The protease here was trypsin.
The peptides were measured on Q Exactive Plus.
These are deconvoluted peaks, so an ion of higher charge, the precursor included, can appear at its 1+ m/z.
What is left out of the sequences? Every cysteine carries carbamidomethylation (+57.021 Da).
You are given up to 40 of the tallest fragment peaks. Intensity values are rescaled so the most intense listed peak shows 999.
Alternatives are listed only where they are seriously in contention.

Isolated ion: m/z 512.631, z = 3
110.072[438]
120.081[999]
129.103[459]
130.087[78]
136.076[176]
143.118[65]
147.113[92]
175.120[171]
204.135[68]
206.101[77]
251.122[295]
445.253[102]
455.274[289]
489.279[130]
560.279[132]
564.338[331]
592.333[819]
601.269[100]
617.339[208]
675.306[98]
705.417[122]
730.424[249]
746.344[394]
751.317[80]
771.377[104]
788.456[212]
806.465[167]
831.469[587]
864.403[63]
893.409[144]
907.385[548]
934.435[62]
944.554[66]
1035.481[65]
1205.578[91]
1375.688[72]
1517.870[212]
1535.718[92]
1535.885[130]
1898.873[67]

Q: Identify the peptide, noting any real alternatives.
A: RLGQHLTLQNISR (prob. 0.99)

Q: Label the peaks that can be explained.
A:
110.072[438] [immonium H]
120.081[999] [?]
129.103[459] [?]
130.087[78] [?]
136.076[176] [?]
143.118[65] [?]
147.113[92] [?]
175.120[171] [y_1]
204.135[68] [?]
206.101[77] [?]
251.122[295] [?]
445.253[102] [?]
455.274[289] [b_4]
489.279[130] [y_4]
560.279[132] [?]
564.338[331] [a_5]
592.333[819] [b_5]
601.269[100] [?]
617.339[208] [y_5]
675.306[98] [?]
705.417[122] [b_6]
730.424[249] [y_6]
746.344[394] [?]
751.317[80] [?]
771.377[104] [?]
788.456[212] [b_7-H2O]
806.465[167] [b_7]
831.469[587] [y_7]
864.403[63] [?]
893.409[144] [?]
907.385[548] [?]
934.435[62] [?]
944.554[66] [y_8]
1035.481[65] [?]
1205.578[91] [?]
1375.688[72] [?]
1517.870[212] [?]
1535.718[92] [?]
1535.885[130] [prec]
1898.873[67] [?]

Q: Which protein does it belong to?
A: Flagella biosynthesis regulatory protein FliZ (fliZ, A0A7H8UGM8), residues 116 to 128.

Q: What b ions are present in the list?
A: b4, b5, b6 and b7.

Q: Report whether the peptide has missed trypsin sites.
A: 1: after R1.